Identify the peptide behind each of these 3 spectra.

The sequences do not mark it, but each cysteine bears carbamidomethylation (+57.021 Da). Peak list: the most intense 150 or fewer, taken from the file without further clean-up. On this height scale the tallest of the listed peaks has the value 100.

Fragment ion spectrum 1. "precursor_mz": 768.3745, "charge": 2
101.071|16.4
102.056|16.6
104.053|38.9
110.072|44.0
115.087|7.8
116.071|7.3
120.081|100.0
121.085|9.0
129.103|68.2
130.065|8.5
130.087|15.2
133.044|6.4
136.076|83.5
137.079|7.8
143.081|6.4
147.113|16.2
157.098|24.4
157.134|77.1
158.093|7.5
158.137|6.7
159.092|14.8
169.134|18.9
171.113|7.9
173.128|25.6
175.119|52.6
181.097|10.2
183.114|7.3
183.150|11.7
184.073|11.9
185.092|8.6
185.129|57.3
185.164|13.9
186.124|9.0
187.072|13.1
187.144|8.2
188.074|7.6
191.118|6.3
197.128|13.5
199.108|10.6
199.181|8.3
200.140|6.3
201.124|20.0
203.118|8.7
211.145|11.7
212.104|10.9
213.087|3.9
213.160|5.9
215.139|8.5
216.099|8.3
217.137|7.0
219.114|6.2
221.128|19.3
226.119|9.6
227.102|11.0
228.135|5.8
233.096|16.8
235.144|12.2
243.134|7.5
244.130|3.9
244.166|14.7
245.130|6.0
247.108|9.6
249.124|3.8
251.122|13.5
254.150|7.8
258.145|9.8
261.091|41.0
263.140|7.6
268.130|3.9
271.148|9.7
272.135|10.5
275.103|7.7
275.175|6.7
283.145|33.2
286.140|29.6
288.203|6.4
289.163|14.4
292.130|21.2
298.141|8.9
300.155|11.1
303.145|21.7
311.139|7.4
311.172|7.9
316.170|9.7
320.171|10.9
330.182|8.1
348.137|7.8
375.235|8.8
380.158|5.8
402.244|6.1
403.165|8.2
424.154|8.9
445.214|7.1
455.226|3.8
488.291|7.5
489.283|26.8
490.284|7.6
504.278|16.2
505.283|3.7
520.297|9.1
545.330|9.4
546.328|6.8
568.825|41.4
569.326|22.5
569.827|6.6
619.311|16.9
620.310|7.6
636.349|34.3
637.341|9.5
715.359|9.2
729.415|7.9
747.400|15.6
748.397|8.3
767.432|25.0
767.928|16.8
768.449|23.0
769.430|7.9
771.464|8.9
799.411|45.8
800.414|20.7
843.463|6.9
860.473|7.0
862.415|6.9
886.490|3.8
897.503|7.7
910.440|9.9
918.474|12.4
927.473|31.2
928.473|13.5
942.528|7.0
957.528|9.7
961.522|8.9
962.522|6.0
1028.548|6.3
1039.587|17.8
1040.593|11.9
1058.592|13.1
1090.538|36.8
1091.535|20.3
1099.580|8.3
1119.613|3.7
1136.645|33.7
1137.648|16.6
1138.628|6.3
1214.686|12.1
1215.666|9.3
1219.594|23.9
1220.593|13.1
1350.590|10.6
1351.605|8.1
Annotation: y1 (175.119); y2 (289.163); y3 (402.244); y4 (489.283); y5 (636.349); y6 (799.411); y7 (927.473); y8 (1090.538); y9 (1219.594); b2 (185.129); b3 (316.170); b4 (445.214); y1-NH3 (158.093); y2-NH3 (272.135); y7-NH3 (910.440); a2 (157.134); int. MEY (424.154); imm. Q (101.071); imm. E (102.056); imm. M (104.053); imm. F (120.081); imm. Y (136.076); imm. F M+1 (121.085); imm. Y M+1 (137.079); a2 M+1 (158.137); y4 M+1 (490.284); y6 M+1 (800.414); y7 M+1 (928.473); y8 M+1 (1091.535); y9 M+1 (1220.593)
Interpretation: AIMEYQYFSINR isolated at M+1, probability 99%
Modifications: none
Calculated mass: 1533.7286 Da

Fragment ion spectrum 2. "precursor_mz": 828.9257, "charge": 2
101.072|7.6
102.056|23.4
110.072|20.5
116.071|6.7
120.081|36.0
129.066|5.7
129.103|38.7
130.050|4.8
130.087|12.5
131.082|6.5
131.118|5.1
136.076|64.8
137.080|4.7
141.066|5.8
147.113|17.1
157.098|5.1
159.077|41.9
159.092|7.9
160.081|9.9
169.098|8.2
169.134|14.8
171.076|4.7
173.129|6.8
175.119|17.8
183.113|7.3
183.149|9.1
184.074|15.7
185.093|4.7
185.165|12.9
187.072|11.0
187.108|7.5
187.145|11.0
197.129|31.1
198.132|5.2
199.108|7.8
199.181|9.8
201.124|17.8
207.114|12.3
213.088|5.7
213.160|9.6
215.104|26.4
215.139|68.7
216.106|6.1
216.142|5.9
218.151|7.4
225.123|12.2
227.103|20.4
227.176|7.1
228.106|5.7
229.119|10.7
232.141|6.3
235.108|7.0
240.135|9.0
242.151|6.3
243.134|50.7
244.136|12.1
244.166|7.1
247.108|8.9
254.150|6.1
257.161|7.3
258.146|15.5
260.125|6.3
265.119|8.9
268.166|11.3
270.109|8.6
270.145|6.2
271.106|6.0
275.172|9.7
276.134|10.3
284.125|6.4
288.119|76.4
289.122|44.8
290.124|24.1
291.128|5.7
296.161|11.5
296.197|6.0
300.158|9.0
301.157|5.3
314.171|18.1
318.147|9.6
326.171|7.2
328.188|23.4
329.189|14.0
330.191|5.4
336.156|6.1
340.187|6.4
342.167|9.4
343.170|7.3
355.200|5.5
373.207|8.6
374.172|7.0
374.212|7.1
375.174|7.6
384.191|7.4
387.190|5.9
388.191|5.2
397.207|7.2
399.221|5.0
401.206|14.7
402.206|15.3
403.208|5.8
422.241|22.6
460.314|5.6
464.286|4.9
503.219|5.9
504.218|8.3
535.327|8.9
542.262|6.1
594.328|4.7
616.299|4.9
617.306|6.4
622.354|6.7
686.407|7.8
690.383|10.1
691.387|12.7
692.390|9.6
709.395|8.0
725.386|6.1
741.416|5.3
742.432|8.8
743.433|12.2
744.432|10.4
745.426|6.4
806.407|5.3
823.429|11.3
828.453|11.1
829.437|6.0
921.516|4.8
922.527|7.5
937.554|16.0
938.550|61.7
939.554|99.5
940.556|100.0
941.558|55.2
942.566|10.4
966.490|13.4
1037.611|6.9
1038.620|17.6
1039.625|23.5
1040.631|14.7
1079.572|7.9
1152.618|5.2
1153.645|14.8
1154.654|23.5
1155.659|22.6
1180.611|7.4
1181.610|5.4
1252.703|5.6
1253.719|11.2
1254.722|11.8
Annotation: y1 (147.113); y2 (275.172); y3 (422.241); y4 (535.327); y5 (622.354); y6 (709.395); y7 (823.429); y8 (966.490); y9 (1079.572); y10 (1180.611); b2 (243.134); b3 (314.171); y1-H2O (129.103); y1-NH3 (130.087); y2-H2O (257.161); y2-NH3 (258.146); y6-H2O (691.387); y7-NH3 (806.407); b2-H2O (225.123); b3-H2O (296.161); a1 (102.056); a2 (215.139); int. AYT-H2O (318.147); int. AYT (336.156); imm. Q (101.072); imm. F (120.081); imm. Y (136.076); imm. Y M+1 (137.080); a2 M+1 (216.142); b2 M+1 (244.136); y6-H2O M+1 (692.390); y10 M+1 (1181.610)
Interpretation: ELAYTLE(+14.02)NSSLFQK, probability 90%
Modifications: methylation on E7
Calculated mass: 1655.8407 Da

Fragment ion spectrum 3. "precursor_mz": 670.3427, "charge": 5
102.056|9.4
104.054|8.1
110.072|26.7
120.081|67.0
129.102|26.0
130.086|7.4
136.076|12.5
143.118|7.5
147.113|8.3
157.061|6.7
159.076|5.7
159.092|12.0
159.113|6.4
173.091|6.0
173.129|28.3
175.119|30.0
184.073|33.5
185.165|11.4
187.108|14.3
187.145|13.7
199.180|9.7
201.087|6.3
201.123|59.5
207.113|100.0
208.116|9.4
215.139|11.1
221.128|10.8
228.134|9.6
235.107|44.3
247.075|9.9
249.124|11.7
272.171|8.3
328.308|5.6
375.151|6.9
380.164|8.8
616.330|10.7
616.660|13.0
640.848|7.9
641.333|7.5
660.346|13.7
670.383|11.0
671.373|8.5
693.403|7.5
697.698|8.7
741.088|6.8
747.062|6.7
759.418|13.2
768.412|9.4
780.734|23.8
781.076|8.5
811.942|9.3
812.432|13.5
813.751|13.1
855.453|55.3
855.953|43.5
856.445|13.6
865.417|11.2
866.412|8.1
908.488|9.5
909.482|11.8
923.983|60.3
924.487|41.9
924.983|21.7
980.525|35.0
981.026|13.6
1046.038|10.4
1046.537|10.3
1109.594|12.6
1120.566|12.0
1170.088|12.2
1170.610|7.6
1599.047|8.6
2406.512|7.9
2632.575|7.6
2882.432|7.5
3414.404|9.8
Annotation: y1 (175.119); y10++ (640.848); y13++ (768.412); y14++ (811.942); y15++ (855.453); y16++ (923.983); y16+++ (616.330); y17++ (980.525); y18++ (1046.038); y18+++ (697.698); y20++ (1170.088); b2 (235.107); y13-H2O++ (759.418); a2 (207.113); int. SA (159.076); int. VS-CO (159.113); int. AE-CO (173.091); int. SL-CO (173.129); int. VS (187.108); int. AE (201.087); int. SL (201.123); int. TF-CO (221.128); int. LN (228.134); int. TF (249.124); int. SSAE (375.151); int. TFM (380.164); imm. E (102.056); imm. M (104.054); imm. H (110.072); imm. F (120.081); a2 M+1 (208.116); y16+++ M+1 (616.660); y15++ M+1 (855.953); y16++ M+1 (924.487); y16++ M+2 (924.983); y17++ M+1 (981.026); y18++ M+1 (1046.537)
Interpretation: SFVSSAESLVTFMLHSSAAILNQETHNLRR isolated at M+2, probability 90%
Modifications: none
Calculated mass: 3344.6936 Da

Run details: Species: Neurospora crassa. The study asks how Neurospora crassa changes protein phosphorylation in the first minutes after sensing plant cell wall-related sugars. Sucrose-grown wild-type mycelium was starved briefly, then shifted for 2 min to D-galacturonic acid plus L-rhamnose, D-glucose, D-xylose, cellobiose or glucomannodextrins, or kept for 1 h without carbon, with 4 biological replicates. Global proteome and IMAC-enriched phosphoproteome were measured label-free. Sample conditions: strain: FGSC 2489; genotype: wild type; medium: Vogel's salts, pre-grown on 2% sucrose; treatment: D-galacturonic acid + L-rhamnose; dose: 1 mM each; time: 2 minute. enzyme=trypsin. For these measurements the instrument was Q Exactive.